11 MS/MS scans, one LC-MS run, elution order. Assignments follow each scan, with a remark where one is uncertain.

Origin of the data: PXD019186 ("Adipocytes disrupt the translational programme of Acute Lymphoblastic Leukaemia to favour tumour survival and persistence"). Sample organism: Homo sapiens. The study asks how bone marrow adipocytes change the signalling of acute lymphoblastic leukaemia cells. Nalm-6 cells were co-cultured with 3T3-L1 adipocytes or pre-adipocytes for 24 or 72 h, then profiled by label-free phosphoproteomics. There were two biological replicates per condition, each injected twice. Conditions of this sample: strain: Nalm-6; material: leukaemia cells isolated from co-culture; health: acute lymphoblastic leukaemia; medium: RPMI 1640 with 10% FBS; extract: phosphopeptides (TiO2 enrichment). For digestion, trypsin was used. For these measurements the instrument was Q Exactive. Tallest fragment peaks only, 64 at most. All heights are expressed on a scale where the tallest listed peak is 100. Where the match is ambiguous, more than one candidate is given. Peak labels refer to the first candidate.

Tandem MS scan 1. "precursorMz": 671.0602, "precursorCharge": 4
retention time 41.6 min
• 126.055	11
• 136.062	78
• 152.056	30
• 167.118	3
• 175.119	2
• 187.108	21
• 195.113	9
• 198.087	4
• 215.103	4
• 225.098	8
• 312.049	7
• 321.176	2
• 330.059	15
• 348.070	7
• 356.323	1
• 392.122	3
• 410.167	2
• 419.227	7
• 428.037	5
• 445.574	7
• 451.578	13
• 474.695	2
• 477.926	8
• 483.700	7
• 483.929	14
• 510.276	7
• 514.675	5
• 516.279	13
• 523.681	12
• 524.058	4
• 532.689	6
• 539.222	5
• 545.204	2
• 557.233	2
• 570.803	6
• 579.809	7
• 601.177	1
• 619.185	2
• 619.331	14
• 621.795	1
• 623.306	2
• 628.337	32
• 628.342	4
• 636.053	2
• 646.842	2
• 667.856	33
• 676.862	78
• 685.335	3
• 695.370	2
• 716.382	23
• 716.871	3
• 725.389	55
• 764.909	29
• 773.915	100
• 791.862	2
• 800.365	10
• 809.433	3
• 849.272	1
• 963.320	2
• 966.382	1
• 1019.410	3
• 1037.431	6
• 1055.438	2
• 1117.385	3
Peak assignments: {"y1+ +R": 175.119, "y10++": 579.809, "y11++ +P": 628.337, "y11+++": 419.227, "y12++ +P": 676.862, "y12+++": 451.578, "y13++ +P": 725.389, "y13+++": 483.929, "y14++ +P": 773.915, "y14+++": 516.279, "y15++ +A": 809.433, "b2+ +SH": 225.098, "b8+": 849.272, "b9+ +N": 963.320, "b10++ +T": 532.689, "y10-H2O++": 570.803, "y11-H2O++": 619.331, "y12-H2O++": 667.856, "y13-H2O++": 716.382, "y13-NH3++": 716.871, "y14-H2O++": 764.909, "b6-H3PO4+": 539.222, "b6-H2O+": 619.185, "b10-H3PO4+": 966.382, "b10-H3PO4++": 483.700, "b10-H2O++": 523.681, "b11-H3PO4+": 1037.431, "b11-H2O+": 1117.385, "internal-PP-CO": 167.118, "internal-PP": 195.113}
Candidate peptides: {"SHSGTS(+79.97)PDNTAPPPPPPRPQPSHSR": "35%", "SHS(+79.97)GTSPDNTAPPPPPPRPQPSHSR": "35%", "SHSGT(+79.97)SPDNTAPPPPPPRPQPSHSR": "10%", "S(+79.97)HSGTSPDNTAPPPPPPRPQPSHSR": "5%"}
Protein's organism: Homo sapiens

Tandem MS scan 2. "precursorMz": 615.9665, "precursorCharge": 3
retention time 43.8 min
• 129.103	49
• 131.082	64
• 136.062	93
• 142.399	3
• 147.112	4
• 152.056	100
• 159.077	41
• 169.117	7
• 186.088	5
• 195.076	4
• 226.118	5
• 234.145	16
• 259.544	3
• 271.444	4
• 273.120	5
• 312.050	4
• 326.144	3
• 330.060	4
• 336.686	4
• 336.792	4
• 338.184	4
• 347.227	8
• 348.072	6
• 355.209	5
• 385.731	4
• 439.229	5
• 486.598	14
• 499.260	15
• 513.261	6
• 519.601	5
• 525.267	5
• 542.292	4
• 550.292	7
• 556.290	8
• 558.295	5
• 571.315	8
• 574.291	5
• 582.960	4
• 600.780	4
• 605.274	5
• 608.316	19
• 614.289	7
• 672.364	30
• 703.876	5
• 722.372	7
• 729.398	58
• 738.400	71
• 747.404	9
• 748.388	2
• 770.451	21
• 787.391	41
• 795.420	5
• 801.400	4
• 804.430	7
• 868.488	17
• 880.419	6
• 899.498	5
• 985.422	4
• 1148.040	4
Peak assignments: {"y1+ +K": 147.112, "y2+ +S": 234.145, "y3+ +I": 347.227, "y5+ +SH": 571.315, "y6+ +T": 672.364, "y6++": 336.686, "y8+ +PV": 868.488, "y14++": 787.391, "b2+ +SA": 159.077, "b3+ +N": 273.120, "y1-H2O+": 129.103, "y14-H3PO4++": 738.400, "y15-H3PO4++": 795.420, "b9-H3PO4+": 880.419, "b16-H3PO4++": 801.400, "a2+": 131.082, "internal-TSH": 326.144, "internal-SHI": 338.184, "internal-PTR": 355.209, "internal-TSHI": 439.229}
Candidate peptides: {"SANPTRPSS(+79.97)PVTSHISK": "75%", "SANPTRPS(+79.97)SPVTSHISK": "20%"}
Protein's organism: Homo sapiens

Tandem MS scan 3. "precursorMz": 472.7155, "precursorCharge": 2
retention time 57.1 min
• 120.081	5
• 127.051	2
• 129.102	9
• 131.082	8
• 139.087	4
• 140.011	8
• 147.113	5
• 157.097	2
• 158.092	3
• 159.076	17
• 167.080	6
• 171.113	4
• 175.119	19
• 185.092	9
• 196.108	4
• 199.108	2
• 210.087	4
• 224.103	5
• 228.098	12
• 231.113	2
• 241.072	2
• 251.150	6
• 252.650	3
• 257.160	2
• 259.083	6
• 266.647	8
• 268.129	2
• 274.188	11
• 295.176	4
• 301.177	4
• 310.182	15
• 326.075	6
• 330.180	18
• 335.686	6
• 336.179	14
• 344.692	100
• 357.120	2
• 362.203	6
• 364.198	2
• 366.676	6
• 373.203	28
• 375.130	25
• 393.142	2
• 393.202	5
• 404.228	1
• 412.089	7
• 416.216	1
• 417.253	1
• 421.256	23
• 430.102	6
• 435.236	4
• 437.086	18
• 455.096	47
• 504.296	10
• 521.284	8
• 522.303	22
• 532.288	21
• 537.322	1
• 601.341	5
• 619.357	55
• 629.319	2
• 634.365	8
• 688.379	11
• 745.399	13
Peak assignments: {"y1+ +R": 175.119, "y2+ +V": 274.188, "y3+ +F": 421.256, "y4+ +T": 522.303, "y5+ +P": 619.357, "y5++": 310.182, "b2+ +TG": 159.076, "b3+ +S(+79.97)": 326.075, "y1-NH3+": 158.092, "y2-NH3+": 257.160, "y3-NH3+": 404.228, "y4-H2O+": 504.296, "y4-H2O++": 252.650, "y5-H2O+": 601.341, "y5-H2O++": 301.177, "y6-H3PO4+": 688.379, "y6-H3PO4++": 344.692, "y7-H3PO4+": 745.399, "y7-H3PO4++": 373.203, "b3-H3PO4+": 228.098, "a2+": 131.082, "internal-PT-CO": 171.113, "internal-PT": 199.108, "imm. F": 120.081}
Candidate peptides: {"TGS(+79.97)PTFVR": "99%"}
PTMs: phosphorylation on S3
Protein's organism: Homo sapiens

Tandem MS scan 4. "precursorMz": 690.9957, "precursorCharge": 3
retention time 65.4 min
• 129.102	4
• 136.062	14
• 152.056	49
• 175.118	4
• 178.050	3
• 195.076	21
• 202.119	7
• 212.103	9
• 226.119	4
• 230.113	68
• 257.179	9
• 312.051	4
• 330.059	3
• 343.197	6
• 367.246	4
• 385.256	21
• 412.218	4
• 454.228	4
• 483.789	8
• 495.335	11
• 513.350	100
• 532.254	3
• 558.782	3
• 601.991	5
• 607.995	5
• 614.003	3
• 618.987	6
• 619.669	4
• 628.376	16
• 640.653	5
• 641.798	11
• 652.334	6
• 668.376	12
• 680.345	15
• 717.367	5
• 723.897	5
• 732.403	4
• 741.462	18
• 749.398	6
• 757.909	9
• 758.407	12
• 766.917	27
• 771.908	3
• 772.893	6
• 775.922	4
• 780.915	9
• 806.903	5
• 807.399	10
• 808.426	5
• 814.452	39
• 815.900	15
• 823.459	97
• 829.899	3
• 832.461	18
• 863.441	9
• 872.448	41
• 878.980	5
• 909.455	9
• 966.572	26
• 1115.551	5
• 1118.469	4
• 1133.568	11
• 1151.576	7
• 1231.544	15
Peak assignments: {"y4+": 513.350, "y4++": 257.179, "y5+ +D": 628.376, "y6+ +L": 741.462, "y8+ +PQ": 966.572, "y8++": 483.789, "y9+ +S(+79.97)": 1133.568, "y12++ +GRS": 717.367, "b2+ +TQ": 230.113, "b3+ +L": 343.197, "y1-H2O+": 129.102, "y9-H2O+": 1115.551, "y11-NH3++": 680.345, "y12-H3PO4++": 668.376, "y13-H3PO4++": 732.403, "y14-H3PO4++": 815.900, "y15-H3PO4++": 872.448, "b2-H2O+": 212.103, "b4-H3PO4+": 412.218, "a2+": 202.119, "internal-PQ": 226.119, "internal-PLR": 367.246, "internal-PQLD": 454.228}
Candidate peptides: {"TQLS(+79.97)QGRSS(+79.97)PQLDPLRK": "90%", "TQLS(+79.97)QGRS(+79.97)SPQLDPLRK": "5%"}
PTMs: phosphorylation on S4 and phosphorylation on S9
Protein's organism: Homo sapiens

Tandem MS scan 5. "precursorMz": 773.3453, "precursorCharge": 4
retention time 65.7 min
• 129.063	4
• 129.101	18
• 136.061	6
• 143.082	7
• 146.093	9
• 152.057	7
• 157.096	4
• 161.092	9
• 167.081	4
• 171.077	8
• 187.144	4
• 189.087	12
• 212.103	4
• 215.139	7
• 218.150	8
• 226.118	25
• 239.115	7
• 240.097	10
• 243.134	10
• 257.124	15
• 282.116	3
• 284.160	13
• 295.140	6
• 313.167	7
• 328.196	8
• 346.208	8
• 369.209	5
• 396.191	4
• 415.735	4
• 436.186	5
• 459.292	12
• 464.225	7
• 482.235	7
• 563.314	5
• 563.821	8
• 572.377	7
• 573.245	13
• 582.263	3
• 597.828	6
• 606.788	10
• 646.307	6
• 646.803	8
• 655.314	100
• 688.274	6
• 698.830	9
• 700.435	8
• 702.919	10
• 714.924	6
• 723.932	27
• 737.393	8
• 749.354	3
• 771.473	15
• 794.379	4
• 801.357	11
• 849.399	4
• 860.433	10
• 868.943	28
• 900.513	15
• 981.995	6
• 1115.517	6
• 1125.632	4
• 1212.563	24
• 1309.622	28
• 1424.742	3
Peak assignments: {"y3+ +C(+57.02)EK": 436.186, "y4+ +H": 573.245, "y5+ +D": 688.274, "y6+ +I": 801.357, "y9+ +SNI": 1115.517, "y10+ +P": 1212.563, "y10++": 606.788, "y11+ +P": 1309.622, "y11++": 655.314, "y12++ +S": 698.830, "y13++ +T": 749.354, "y15++ +AE": 849.399, "b2+ +ST": 189.087, "y1-H2O+": 129.101, "y11-H2O++": 646.307, "y11-NH3++": 646.803, "b2-H2O+": 171.077, "b3-H2O+": 284.160, "a2+": 161.092, "internal-AA": 143.082, "internal-TL-CO": 187.144, "internal-TL": 215.139, "internal-LE": 243.134, "internal-PPSN": 396.191}
Candidate peptides: {"STLESEKPGS(+79.97)PEAAETSPPSNIIDHC(+57.02)EK": "80%", "STLES(+79.97)EKPGSPEAAETSPPSNIIDHC(+57.02)EK": "5%"}
Protein's organism: Homo sapiens

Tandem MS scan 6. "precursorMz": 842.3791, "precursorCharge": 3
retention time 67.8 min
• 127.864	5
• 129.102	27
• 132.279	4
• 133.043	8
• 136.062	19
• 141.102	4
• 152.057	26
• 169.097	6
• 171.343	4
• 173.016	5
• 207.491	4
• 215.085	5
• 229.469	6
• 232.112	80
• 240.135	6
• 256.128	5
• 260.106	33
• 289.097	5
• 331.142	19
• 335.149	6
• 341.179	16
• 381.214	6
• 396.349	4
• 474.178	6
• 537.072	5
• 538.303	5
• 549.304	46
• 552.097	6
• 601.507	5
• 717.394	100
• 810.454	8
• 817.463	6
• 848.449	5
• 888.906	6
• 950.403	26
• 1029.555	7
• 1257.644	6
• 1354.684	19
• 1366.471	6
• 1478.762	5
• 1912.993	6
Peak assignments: {"y3+ +SFK": 381.214, "y5+ +PA": 549.304, "y7+ +PA": 717.394, "b2+ +C(+57.02)V": 260.106, "b3+ +A": 331.142, "y1-H2O+": 129.102, "y13-H3PO4+": 1257.644, "a1+": 133.043, "a2+": 232.112, "internal-PA-CO": 141.102, "internal-PA": 169.097, "internal-APA": 240.135, "internal-PAS": 256.128, "internal-C(+57.02)Q": 289.097, "internal-AC(+57.02)QN": 474.178}
Candidate peptides: {"C(+57.02)VAC(+57.02)QNPDKPS(+79.97)PSTSVPAPASFK": "30%", "C(+57.02)VAC(+57.02)QNPDKPSPSTS(+79.97)VPAPASFK": "25%", "C(+57.02)VAC(+57.02)QNPDKPSPS(+79.97)TSVPAPASFK": "15%", "C(+57.02)VAC(+57.02)QNPDKPSPST(+79.97)SVPAPASFK": "15%"}
Protein's organism: Homo sapiens

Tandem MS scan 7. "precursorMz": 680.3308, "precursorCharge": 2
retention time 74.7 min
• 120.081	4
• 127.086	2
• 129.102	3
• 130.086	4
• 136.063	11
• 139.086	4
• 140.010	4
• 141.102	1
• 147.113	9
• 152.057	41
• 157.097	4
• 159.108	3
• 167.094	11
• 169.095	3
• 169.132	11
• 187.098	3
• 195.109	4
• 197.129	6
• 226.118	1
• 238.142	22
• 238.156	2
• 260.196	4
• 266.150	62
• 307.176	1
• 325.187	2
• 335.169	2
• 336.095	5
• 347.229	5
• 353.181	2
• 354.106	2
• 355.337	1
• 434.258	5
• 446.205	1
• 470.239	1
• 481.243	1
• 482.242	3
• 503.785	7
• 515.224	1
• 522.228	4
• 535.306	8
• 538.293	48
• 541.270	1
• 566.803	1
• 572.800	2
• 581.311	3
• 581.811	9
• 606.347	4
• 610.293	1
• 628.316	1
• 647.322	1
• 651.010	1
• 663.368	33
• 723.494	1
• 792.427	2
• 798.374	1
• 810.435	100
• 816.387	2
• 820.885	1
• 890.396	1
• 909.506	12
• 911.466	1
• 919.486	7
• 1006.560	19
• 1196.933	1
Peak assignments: {"y1+ +K": 147.113, "y2+ +I": 260.196, "y3+ +S": 347.229, "y4+ +S": 434.258, "y5+ +T": 535.306, "y6+ +A": 606.347, "y7+ +G": 663.368, "y8+ +F": 810.435, "y9+ +V": 909.506, "y10+ +P": 1006.560, "y10++": 503.785, "b3+ +VSS(+79.97)": 354.106, "y1-H2O+": 129.102, "y1-NH3+": 130.086, "y8-H2O+": 792.427, "y11-H3PO4++": 538.293, "y12-H3PO4++": 581.811, "b2-H2O+": 169.095, "b3-H2O+": 336.095, "b4-H3PO4+": 353.181, "internal-PV-CO": 169.132, "internal-PV": 197.129, "imm. F": 120.081}
Candidate peptides: {"VSS(+79.97)PVFGATSSIK": "95%"}
PTMs: phosphorylation on S3
Protein's organism: Homo sapiens

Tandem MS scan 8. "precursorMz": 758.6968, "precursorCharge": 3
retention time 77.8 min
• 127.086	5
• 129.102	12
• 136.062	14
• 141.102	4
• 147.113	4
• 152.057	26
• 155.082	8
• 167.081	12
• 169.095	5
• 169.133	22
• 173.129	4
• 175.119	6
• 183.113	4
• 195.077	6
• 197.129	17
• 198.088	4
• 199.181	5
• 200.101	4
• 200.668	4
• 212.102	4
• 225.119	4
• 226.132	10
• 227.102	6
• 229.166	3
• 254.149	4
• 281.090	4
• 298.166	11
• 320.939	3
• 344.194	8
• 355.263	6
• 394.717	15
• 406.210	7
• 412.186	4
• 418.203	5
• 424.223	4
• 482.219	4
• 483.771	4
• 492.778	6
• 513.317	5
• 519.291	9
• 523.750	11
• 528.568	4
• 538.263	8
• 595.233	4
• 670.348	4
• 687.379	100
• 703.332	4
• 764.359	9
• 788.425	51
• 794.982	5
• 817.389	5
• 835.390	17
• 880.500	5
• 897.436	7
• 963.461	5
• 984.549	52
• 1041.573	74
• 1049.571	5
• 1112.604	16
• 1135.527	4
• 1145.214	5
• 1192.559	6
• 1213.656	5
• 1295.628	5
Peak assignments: {"y1+ +R": 175.119, "y5+": 519.291, "y7+ +PA": 687.379, "y7++": 344.194, "y8+ +T": 788.425, "y8++": 394.717, "y10+ +PV": 984.549, "y10++": 492.778, "y11+ +G": 1041.573, "y12+ +A": 1112.604, "y13+ +T": 1213.656, "b2+ +LS(+79.97)": 281.090, "y7-NH3+": 670.348, "y10-H2O++": 483.771, "b2-H3PO4+": 183.113, "b5-H3PO4+": 424.223, "b7-H3PO4+": 538.263, "b9-H3PO4+": 764.359, "b10-H3PO4+": 835.390, "b11-H3PO4+": 963.461, "b14-H3PO4+": 1192.559, "internal-PG-CO": 127.086, "internal-PG": 155.082, "internal-PV-CO": 169.133, "internal-PV": 197.129, "internal-GGP": 212.102, "internal-PE": 227.102, "internal-GPV": 254.149}
Candidate peptides: {"LS(+79.97)PGSGGPEAQTAGPVTPASISGR": "95%"}
PTMs: phosphorylation on S2
Protein's organism: Homo sapiens

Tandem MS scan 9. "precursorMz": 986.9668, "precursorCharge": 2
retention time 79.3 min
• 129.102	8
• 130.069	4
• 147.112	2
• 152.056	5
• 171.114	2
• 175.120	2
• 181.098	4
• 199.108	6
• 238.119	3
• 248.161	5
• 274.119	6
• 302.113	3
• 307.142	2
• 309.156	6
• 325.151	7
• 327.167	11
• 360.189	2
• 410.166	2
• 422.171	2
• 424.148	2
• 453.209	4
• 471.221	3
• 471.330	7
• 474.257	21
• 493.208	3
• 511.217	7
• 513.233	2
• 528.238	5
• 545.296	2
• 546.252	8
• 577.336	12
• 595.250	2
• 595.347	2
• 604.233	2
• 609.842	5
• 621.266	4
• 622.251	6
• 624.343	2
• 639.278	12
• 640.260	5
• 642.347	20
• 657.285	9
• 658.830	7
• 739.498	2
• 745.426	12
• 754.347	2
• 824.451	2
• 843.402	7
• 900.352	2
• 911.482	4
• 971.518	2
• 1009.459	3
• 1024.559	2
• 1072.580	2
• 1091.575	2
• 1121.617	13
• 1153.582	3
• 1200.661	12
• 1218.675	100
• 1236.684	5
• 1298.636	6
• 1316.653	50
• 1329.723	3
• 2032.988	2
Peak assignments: {"y1+ +K": 147.112, "y2+ +T": 248.161, "y4+ +PE": 474.257, "y5+ +A": 545.296, "y6+ +P": 642.347, "y9+ +SLS(+79.97)": 1009.459, "y12+ +PPL": 1316.653, "y12++": 658.830, "b7+": 657.285, "y1-H2O+": 129.102, "y6-H2O+": 624.343, "y8-H3PO4+": 824.451, "y9-H3PO4+": 911.482, "y11-H3PO4+": 1121.617, "y12-H3PO4+": 1218.675, "y12-H2O+": 1298.636, "y12-H3PO4++": 609.842, "b5-H2O+": 410.166, "b6-H2O+": 511.217, "b7-H2O+": 639.278, "b7-NH3+": 640.260, "internal-PT-CO": 171.114, "internal-PT-H2O": 181.098, "internal-PT": 199.108, "internal-PTQ-H2O": 309.156, "internal-PTQ": 327.167}
Candidate peptides: {"ADSGPTQPPLSLS(+79.97)PAPETK": "95%"}
PTMs: phosphorylation on S13
Protein's organism: Homo sapiens

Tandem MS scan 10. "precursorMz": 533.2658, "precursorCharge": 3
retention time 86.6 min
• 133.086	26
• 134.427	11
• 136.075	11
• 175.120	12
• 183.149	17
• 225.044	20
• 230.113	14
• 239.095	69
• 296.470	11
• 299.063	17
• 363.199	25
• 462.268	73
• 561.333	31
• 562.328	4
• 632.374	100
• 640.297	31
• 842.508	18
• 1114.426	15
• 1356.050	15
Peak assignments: {"y1+ +R": 175.120, "y3+ +TS": 363.199, "y4+ +V": 462.268, "y5+ +V": 561.333, "y6+ +A": 632.374, "y8+ +PI": 842.508}
Candidate peptides: {"SS(+79.97)TVTEAPIAVVTSR": "30%", "S(+79.97)STVTEAPIAVVTSR": "25%", "SSTVT(+79.97)EAPIAVVTSR": "15%", "SST(+79.97)VTEAPIAVVTSR": "15%"}
Protein's organism: Homo sapiens

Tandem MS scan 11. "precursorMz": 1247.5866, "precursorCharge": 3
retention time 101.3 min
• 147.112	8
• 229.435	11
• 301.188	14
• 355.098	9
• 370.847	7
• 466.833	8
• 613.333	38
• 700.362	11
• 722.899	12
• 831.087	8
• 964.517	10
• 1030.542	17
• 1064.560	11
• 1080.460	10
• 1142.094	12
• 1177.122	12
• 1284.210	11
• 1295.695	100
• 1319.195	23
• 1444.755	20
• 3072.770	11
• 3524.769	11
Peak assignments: {"y1+ +K": 147.112, "y3+ +PG": 301.188, "y7+": 613.333, "y8+ +S": 700.362, "y12+": 1064.560, "y16+": 1444.755, "y16++": 722.899, "b10+": 1080.460}
Candidate peptides: {"AMVADNSLYDPESPVTPST(+79.97)PGSPPVSPGPLSPGGTPGK": "15%", "AMVADNSLYDPES(+79.97)PVTPSTPGSPPVSPGPLSPGGTPGK": "15%", "AMVADNSLYDPESPVTPSTPGS(+79.97)PPVSPGPLSPGGTPGK": "10%", "AMVADNSLYDPESPVT(+79.97)PSTPGSPPVSPGPLSPGGTPGK": "10%"}